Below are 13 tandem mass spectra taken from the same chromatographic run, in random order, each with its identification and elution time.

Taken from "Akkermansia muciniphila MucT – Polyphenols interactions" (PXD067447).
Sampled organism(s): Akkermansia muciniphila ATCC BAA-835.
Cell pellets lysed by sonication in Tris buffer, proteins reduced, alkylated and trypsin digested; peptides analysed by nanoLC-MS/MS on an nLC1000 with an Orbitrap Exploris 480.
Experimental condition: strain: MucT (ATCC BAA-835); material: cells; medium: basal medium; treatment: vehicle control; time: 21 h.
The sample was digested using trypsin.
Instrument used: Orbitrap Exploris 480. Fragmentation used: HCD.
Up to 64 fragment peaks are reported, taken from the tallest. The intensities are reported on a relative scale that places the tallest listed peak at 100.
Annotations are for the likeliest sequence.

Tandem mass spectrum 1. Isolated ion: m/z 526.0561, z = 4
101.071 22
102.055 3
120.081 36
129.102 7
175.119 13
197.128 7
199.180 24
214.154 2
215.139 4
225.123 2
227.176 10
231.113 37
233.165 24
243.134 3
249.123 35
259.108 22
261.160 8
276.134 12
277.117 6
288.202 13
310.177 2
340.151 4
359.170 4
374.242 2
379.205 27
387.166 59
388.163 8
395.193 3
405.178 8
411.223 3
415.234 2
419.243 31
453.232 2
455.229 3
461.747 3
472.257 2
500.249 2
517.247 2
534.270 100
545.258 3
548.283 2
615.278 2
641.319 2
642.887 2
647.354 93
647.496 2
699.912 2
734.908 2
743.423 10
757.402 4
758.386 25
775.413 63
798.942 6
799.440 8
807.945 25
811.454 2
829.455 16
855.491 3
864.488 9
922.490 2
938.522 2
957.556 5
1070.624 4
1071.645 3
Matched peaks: 310.177 y2; 411.223 y3; 548.283 y4; 829.455 y7; 415.234 y7^2; 957.556 y8; 1070.624 y9; 642.887 y11^2; 699.912 y12^2; 743.423 y13^2; 807.945 y14^2; 864.488 y15^2; 227.176 b2; 374.242 b3; 129.102 y1-H2O; 811.454 y7-H2O; 734.908 y13-NH3^2; 798.942 y14-H2O^2; 855.491 y15-H2O^2; 799.440 b7-H2O; 199.180 a2; 102.055 E immonium; 120.081 F immonium
Putative IDs:
#1 ILFLESNTLLKPAIHTYK (confidence 99%)
Further peaks fit a co-eluting peptide: EFQIDMLR, charge 2, m/z 526.27; its peaks: 175.119 y1; 277.117 b2; 288.202 y2; 405.178 b3; 419.243 y3; 534.270 y4; 647.354 y5; 775.413 y6
Recorded at 33.2 min

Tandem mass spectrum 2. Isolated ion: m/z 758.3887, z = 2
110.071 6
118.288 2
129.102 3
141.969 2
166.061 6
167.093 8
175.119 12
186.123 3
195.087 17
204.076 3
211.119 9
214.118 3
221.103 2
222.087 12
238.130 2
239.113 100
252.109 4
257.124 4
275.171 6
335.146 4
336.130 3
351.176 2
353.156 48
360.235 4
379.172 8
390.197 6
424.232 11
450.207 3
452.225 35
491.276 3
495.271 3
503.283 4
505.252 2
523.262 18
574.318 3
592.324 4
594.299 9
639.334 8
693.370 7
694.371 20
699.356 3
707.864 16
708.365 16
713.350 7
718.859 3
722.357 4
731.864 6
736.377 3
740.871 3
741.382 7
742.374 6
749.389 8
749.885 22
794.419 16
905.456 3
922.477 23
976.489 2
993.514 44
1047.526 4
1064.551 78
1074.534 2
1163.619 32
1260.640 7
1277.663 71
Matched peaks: 175.119 y1; 360.235 y3; 491.276 y4; 592.324 y5; 693.370 y6; 794.419 y7; 922.477 y8; 993.514 y9; 1064.551 y10; 1163.619 y11; 1277.663 y12; 639.334 y12^2; 707.864 y13^2; 239.113 b2; 353.156 b3; 452.225 b4; 523.262 b5; 594.299 b6; 722.357 b7; 574.318 y5-H2O; 905.456 y8-NH3; 976.489 y9-NH3; 1047.526 y10-NH3; 1260.640 y12-NH3; 699.356 y13-NH3^2; 221.103 b2-H2O; 335.146 b3-H2O; 336.130 b3-NH3; 505.252 b5-H2O; 211.119 a2; 424.232 a4; 749.389 precursor-H2O^2; 186.123 internal GK; 214.118 internal NV; 252.109 internal HN; 351.176 internal HNV; 110.071 H immonium; 708.365 y13^2 13C
Putative IDs:
#1 THNVAAQTTTMGKR (confidence 99%)
Recorded at 7.8 min

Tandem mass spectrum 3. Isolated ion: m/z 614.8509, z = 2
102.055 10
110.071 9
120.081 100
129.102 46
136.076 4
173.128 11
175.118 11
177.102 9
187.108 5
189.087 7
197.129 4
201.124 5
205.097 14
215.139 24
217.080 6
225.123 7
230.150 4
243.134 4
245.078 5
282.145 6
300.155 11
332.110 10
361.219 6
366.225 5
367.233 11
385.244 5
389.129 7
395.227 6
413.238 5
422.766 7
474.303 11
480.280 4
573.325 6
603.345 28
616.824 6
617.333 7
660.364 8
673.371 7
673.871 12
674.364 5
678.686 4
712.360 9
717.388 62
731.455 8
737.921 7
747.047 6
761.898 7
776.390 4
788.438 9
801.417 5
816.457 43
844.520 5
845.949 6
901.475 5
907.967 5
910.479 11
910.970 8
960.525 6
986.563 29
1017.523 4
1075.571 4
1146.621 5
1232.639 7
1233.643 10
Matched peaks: 175.118 y1; 660.364 y6; 717.388 y7; 816.457 y8; 986.563 y10; 243.134 b2; 300.155 b3; 413.238 b4; 225.123 b2-H2O; 282.145 b3-H2O; 395.227 b4-H2O; 102.055 a1; 215.139 a2; 385.244 a4
Putative IDs:
#1 EIGLVGSGLLDR (confidence 99%)
Further peaks fit a co-eluting peptide: FGSEDVEDTKLSADDLKELVSR, charge 4, m/z 614.06; its peaks: 205.097 b2; 361.219 y3; 474.303 y4; 603.345 y5; 844.520 y7; 1232.639 y11
Recorded at 33.0 min

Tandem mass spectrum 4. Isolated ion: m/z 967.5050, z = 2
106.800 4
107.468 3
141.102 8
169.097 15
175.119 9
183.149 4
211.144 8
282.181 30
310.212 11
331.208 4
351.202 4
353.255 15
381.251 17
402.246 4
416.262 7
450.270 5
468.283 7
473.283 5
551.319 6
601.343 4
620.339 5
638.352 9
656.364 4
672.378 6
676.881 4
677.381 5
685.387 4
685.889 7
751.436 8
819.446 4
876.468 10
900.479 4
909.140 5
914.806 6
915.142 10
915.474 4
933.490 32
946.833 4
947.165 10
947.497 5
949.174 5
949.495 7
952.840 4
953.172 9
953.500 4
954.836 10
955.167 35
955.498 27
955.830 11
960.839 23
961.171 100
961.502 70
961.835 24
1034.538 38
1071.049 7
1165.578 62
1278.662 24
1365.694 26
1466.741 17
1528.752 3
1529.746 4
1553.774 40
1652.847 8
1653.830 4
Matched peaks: 175.119 y1; 331.208 y3; 402.246 y4; 473.283 y5; 601.343 y6; 672.378 y7; 819.446 y8; 876.468 y9; 933.490 y10; 1034.538 y11; 1165.578 y12; 1278.662 y13; 1365.694 y14; 1466.741 y15; 1553.774 y16; 1652.847 y17; 169.097 b2; 282.181 b3; 381.251 b4; 468.283 b5; 656.364 b7; 900.479 b9; 450.270 b5-H2O; 551.319 b6-H2O; 638.352 b7-H2O; 751.436 b8-H2O; 141.102 a2; 353.255 a4; 183.149 internal PL-CO; 211.144 internal PL; 310.212 internal PLV
Putative IDs:
#1 APLVSTSIMTGGFAQAAGVR (confidence 90%)
Recorded at 36.7 min

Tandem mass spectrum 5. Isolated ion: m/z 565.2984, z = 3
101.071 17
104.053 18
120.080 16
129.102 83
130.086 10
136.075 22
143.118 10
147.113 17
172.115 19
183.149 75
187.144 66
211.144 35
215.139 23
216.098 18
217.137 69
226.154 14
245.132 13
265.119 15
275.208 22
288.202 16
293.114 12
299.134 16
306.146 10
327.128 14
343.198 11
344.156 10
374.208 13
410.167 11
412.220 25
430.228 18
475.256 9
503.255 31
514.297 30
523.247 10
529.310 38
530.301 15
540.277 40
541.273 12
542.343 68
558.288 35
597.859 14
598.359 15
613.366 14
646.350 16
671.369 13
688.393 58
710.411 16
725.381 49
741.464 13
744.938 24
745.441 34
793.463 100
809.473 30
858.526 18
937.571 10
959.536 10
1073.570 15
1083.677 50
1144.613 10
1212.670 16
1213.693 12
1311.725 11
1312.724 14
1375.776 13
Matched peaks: 288.202 y2; 514.297 y4; 613.366 y5; 741.464 y6; 959.536 y8; 1073.570 y9; 1144.613 y10; 646.350 y11^2; 725.381 y13^2; 245.132 b2; 217.137 a2; 104.053 M immonium; 120.080 F immonium
Putative IDs:
#1 MISAFANSMKVPELR (confidence 99%)
Further peaks fit a co-eluting peptide: TLQSGAIPIYEPKLEELVKK, charge 4, m/z 564.83; its peaks: 147.113 y1; 215.139 b2; 275.208 y2; 343.198 b3; 430.228 b4; 558.288 b6; 671.369 b7; 745.441 y6; 858.526 y7; 1083.677 y9; 1375.776 y11
Recorded at 31.8 min

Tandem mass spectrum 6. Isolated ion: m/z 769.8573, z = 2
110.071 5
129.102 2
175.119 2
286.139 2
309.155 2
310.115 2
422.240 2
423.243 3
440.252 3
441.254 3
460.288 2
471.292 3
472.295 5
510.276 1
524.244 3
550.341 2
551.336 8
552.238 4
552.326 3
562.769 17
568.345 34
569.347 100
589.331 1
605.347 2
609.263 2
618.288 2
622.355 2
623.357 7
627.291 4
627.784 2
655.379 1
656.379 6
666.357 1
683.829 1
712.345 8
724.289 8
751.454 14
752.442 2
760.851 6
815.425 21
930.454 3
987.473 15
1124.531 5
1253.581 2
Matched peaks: 175.119 y1; 460.288 y4; 589.331 y5; 815.425 y7; 930.454 y8; 987.473 y9; 1124.531 y10; 562.769 y10^2; 1253.581 y11; 627.291 y11^2; 683.829 y12^2; 712.345 y13^2; 286.139 b3; 552.238 b5; 609.263 b6; 724.289 b7; 618.288 y11-H2O^2; 524.244 a5; 760.851 precursor-H2O^2; 310.115 internal HGD; 110.071 H immonium
Putative IDs:
#1 DGLEHGDPEETIAR (confidence 99%)
Recorded at 17.1 min

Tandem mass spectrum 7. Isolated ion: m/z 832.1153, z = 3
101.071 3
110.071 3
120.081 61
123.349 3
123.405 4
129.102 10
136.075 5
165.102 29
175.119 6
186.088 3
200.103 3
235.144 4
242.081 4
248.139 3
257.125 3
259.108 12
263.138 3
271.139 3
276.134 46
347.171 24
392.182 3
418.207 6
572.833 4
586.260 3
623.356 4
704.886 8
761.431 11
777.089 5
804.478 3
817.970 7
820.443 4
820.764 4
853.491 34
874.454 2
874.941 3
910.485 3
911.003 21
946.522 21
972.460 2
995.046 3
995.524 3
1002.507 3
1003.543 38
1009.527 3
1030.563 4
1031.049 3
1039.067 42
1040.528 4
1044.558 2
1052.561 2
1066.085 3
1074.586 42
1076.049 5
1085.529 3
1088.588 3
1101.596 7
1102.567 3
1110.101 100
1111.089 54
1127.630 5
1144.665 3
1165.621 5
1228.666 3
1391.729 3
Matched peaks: 175.119 y1; 1144.665 y10; 572.833 y10^2; 623.356 y11^2; 704.886 y12^2; 761.431 y13^2; 817.970 y14^2; 853.491 y15^2; 911.003 y16^2; 946.522 y17^2; 1003.543 y18^2; 1039.067 y19^2; 1074.586 y20^2; 1110.101 y21^2; 276.134 b2; 347.171 b3; 418.207 b4; 1127.630 y10-NH3; 1165.621 y22-NH3^2; 259.108 b2-NH3; 586.260 b6-NH3; 248.139 a2; 186.088 internal AN; 200.103 internal QA; 257.125 internal AAN; 271.139 internal QAA; 101.071 Q immonium; 120.081 F immonium; 136.075 Y immonium
Putative IDs:
#1 FQAAANADALLYTPLNAGLTFRR (confidence 99%)
Recorded at 40.9 min

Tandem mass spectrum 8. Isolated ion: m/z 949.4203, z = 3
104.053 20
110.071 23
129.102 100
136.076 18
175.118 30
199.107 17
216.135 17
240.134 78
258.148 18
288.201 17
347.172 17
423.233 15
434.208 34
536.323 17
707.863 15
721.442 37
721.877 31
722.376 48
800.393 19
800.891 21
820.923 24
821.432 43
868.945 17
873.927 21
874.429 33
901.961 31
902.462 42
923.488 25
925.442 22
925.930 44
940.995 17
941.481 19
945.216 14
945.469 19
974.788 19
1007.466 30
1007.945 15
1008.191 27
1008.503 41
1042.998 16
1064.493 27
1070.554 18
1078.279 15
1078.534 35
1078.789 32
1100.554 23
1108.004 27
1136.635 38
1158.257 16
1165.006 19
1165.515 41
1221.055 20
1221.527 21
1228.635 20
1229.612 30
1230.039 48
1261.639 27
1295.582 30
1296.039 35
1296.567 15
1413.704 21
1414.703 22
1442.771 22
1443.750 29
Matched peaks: 175.118 y1; 423.233 y3; 536.323 y4; 721.442 y6; 923.488 y8; 1070.554 y9; 1228.635 y11; 1413.704 y14; 800.393 y16^2; 873.927 y17^2; 925.442 y18^2; 1165.006 y22^2; 258.148 b3; 240.134 b3-H2O; 104.053 M immonium; 136.076 Y immonium; 800.891 y16^2 13C; 874.429 y17^2 13C; 1165.515 y22^2 13C; 1414.703 y14 13C
Putative IDs:
#1 GTVMEDSNYCFGEGGAGTFSDGKLFTR (confidence 99%)
Recorded at 35.3 min

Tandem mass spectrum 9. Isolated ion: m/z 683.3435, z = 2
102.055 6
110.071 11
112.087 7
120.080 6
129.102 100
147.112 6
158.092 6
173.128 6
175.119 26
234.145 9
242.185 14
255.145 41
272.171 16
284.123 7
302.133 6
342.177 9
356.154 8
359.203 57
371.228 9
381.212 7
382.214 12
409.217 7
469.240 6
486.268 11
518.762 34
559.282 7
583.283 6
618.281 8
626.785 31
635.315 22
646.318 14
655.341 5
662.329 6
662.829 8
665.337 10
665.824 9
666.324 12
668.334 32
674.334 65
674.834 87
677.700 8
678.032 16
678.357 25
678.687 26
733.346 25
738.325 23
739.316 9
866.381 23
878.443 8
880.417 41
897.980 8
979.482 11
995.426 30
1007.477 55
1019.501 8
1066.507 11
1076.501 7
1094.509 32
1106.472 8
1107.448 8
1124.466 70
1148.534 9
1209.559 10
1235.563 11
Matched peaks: 175.119 y1; 272.171 y2; 359.203 y3; 559.282 y5; 646.318 y6; 733.346 y7; 880.417 y8; 518.762 y9^2; 583.283 y10^2; 486.268 b4; 878.443 b8; 1007.477 b9; 1094.509 b10; 158.092 y1-NH3; 255.145 y2-NH3; 342.177 y3-NH3; 1148.534 y10-NH3; 1235.563 y11-NH3; 618.281 y11-NH3^2; 469.240 b4-NH3; 1076.501 b10-H2O; 173.128 a2; 979.482 a9; 674.334 precursor-H2O^2; 674.834 precursor-NH3^2; 102.055 E immonium; 112.087 R-NH3 immonium; 120.080 F immonium
Putative IDs:
#1 LSERFSSAESPR (confidence 99%)
Further peaks fit a co-eluting peptide: LKEEQCPEAYR, charge 2, m/z 683.33; its peaks: 242.185 b2; 371.228 b3; 409.217 y3; 635.315 y5; 738.325 y6; 866.381 y7; 995.426 y8; 1124.466 y9
Recorded at 13.1 min

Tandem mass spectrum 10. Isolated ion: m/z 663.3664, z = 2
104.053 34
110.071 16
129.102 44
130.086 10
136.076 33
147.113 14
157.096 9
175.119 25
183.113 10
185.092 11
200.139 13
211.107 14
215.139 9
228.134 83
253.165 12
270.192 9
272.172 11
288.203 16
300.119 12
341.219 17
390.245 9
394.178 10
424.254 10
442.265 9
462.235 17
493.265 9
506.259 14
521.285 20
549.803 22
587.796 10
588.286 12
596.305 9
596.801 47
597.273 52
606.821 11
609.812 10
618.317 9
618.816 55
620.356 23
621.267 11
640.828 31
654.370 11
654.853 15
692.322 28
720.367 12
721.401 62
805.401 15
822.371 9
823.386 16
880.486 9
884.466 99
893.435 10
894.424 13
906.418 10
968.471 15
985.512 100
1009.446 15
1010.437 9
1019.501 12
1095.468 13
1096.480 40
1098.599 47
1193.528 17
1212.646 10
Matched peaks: 175.119 y1; 390.245 y3; 521.285 y4; 620.356 y5; 721.401 y6; 884.466 y7; 985.512 y8; 493.265 y8^2; 1098.599 y9; 549.803 y9^2; 1212.646 y10; 606.821 y10^2; 228.134 b2; 341.219 b3; 442.265 b4; 211.107 b2-NH3; 424.254 b4-H2O; 200.139 a2; 654.853 precursor-NH3^2; 215.139 internal LT; 104.053 M immonium; 136.076 Y immonium
Putative IDs:
#1 LNLTYTVMSKR (confidence 99%)
Recorded at 24.6 min

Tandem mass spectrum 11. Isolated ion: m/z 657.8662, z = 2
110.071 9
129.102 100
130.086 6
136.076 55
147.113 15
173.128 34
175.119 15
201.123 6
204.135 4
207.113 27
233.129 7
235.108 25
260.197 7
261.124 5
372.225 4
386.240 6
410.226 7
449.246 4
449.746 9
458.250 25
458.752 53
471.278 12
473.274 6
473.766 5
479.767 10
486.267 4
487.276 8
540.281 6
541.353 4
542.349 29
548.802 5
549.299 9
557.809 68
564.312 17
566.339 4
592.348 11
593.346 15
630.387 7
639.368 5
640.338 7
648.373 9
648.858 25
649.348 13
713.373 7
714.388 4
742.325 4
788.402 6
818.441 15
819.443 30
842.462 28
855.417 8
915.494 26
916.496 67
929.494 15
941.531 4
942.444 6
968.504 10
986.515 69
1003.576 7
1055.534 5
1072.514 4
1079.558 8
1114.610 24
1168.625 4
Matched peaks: 147.113 y1; 260.197 y2; 630.387 y5; 842.462 y7; 929.494 y8; 986.515 y9; 1114.610 y10; 557.809 y10^2; 201.123 b2; 386.240 b4; 473.274 b5; 942.444 b9; 1055.534 b10; 1168.625 b11; 129.102 y1-H2O; 130.086 y1-NH3; 968.504 y9-H2O; 548.802 y10-H2O^2; 549.299 y10-NH3^2; 173.128 a2; 648.858 precursor-H2O^2; 649.348 precursor-NH3^2
Putative IDs:
#1 SIKGSPDEQLLK (confidence 99%)
Recorded at 16.7 min

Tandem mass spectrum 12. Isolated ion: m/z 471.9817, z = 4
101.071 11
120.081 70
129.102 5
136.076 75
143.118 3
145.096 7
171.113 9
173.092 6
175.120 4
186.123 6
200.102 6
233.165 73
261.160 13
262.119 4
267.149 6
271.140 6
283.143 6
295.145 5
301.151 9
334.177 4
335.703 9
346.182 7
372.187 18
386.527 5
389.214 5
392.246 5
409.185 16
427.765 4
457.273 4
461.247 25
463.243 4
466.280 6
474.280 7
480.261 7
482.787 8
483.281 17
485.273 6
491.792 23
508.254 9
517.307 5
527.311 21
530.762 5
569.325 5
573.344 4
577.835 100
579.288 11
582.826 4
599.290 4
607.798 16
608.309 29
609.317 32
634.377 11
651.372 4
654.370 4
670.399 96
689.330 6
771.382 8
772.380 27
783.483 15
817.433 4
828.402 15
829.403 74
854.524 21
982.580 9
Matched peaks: 389.214 y4; 517.307 y5; 654.370 y6; 817.433 y7; 530.762 y9^2; 579.288 y10^2; 386.527 y10^3; 607.798 y11^2; 689.330 y12^2; 295.145 b2; 409.185 b3; 508.254 b4; 129.102 y1-H2O; 372.187 y4-NH3; 599.290 y11-NH3^2; 267.149 a2; 480.261 a4; 101.071 Q immonium; 120.081 F immonium; 136.076 Y immonium
Putative IDs:
#1 FFNVYGPNEYHKGGQK (confidence 99%)
Further peaks fit a co-eluting peptide: FITAQALPVKGNR, charge 3, m/z 472.28; its peaks: 175.120 y1; 261.160 b2; 346.182 y3; 474.280 y4; 573.344 y5; 670.399 y6; 783.483 y7; 854.524 y8; 982.580 y9
Recorded at 20.8 min

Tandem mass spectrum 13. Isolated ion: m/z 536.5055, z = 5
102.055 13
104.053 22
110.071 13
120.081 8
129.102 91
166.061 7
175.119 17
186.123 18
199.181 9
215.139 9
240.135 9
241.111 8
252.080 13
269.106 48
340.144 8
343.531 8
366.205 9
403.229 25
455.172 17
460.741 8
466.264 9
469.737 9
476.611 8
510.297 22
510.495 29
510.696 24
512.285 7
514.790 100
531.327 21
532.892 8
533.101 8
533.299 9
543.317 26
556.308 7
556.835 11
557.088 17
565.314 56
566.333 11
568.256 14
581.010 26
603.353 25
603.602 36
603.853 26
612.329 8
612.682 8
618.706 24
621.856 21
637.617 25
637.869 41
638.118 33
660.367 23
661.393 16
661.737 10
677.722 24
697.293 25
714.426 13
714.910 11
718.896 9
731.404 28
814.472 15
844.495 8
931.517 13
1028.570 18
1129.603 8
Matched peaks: 175.119 y1; 403.229 y3; 531.327 y4; 660.367 y5; 731.404 y6; 366.205 y6^2; 844.495 y7; 931.517 y8; 466.264 y8^2; 1028.570 y9; 514.790 y9^2; 343.531 y9^3; 565.314 y10^2; 621.856 y11^2; 476.611 y13^3; 814.472 y15^2; 543.317 y15^3; 581.010 y16^3; 618.706 y17^3; 510.297 y23^5; 269.106 b2; 340.144 b3; 455.172 b4; 568.256 b5; 697.293 b6; 469.737 b8^2; 718.896 b13^2; 556.308 y10-H2O^2; 460.741 b8-H2O^2; 241.111 a2; 533.101 precursor-NH3^5; 186.123 internal GK; 215.139 internal IT; 102.055 E immonium; 104.053 M immonium; 110.071 H immonium; 510.495 y23^5 13C; 510.696 y23^5 13C2; 533.299 precursor-NH3^5 13C
Putative IDs:
#1 MHADLEKLLSLGKITPSLAEKLDR (confidence 99%)
Recorded at 36.4 min